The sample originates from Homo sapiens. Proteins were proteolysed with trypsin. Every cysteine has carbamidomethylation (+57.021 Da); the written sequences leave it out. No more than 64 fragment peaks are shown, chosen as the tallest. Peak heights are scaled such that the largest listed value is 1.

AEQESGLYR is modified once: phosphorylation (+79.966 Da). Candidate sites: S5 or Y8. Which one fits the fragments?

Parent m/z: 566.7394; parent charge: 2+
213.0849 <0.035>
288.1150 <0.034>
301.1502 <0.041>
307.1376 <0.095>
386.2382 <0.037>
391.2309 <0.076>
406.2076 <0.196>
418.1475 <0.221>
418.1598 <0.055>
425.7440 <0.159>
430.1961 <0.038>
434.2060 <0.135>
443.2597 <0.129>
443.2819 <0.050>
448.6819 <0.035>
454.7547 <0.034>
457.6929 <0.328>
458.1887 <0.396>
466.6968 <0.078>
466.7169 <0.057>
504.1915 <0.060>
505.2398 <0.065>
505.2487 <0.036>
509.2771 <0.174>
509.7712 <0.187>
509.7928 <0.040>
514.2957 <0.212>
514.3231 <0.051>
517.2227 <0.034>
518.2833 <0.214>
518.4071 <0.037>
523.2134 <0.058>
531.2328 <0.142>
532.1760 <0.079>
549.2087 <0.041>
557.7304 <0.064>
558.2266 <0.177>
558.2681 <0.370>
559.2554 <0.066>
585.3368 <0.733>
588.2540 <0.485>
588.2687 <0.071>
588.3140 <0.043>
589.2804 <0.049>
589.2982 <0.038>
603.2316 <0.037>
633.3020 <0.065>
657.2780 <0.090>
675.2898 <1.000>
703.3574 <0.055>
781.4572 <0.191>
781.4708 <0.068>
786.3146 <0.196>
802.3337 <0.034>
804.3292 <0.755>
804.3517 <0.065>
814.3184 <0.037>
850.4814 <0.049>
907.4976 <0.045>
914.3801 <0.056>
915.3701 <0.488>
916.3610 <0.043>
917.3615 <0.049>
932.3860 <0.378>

Placement on Y8 fits y2 at 418.1475, y3 at 531.2328 and y4 at 588.2540; placement on S5 does not. The site of modification is Y8; the peptide is AEQESGLY(+79.97)R.

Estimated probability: 99%
Fragment annotation: 418.1475 y2, 531.2328 y3, 588.2540 y4, 675.2898 y5, 804.3292 y6, 932.3860 y7, 466.6968 y7++, 458.1887 b4, 657.2780 y5-H2O, 786.3146 y6-H2O, 914.3801 y7-H2O, 457.6929 y7-H2O++, 301.1502 a3, 430.1961 a4, 557.7304 p-H2O++, 558.2266 p-NH3++